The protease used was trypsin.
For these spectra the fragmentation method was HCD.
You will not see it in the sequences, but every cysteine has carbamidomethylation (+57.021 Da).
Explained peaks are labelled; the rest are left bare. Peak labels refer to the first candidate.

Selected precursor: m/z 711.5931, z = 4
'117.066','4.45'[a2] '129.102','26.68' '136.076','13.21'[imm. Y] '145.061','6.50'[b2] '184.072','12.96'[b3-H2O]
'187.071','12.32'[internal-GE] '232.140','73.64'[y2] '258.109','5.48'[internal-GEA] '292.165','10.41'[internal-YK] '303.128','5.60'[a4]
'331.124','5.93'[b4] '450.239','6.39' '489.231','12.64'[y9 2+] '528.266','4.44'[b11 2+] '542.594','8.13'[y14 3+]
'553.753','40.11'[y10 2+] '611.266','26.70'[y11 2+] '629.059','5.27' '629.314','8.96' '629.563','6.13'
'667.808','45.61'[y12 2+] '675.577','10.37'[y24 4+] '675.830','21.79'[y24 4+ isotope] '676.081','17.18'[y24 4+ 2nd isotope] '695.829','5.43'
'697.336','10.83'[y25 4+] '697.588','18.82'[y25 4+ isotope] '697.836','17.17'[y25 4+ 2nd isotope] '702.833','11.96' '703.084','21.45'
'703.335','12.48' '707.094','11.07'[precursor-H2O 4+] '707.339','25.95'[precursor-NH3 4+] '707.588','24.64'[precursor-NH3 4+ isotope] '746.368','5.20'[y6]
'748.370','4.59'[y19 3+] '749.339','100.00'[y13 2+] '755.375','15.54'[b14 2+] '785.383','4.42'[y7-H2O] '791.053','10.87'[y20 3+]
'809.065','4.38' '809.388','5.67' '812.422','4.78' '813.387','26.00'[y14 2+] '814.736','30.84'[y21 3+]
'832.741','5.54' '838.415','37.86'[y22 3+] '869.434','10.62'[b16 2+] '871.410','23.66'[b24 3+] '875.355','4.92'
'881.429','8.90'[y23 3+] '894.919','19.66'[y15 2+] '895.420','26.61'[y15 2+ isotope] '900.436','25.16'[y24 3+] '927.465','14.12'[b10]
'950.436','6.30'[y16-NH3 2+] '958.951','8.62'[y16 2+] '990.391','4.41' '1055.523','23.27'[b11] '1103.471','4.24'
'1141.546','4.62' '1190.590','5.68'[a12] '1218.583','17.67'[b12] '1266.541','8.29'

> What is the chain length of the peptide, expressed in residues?
26 residues.

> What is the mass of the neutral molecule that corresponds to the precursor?
The m/z less the proton mass (1.00728), all multiplied by 4, is 2842.343 Da.

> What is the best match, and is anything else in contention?
GSGEAAQRGLQYKYLDESSGGWRDGR
Reliability: 0.99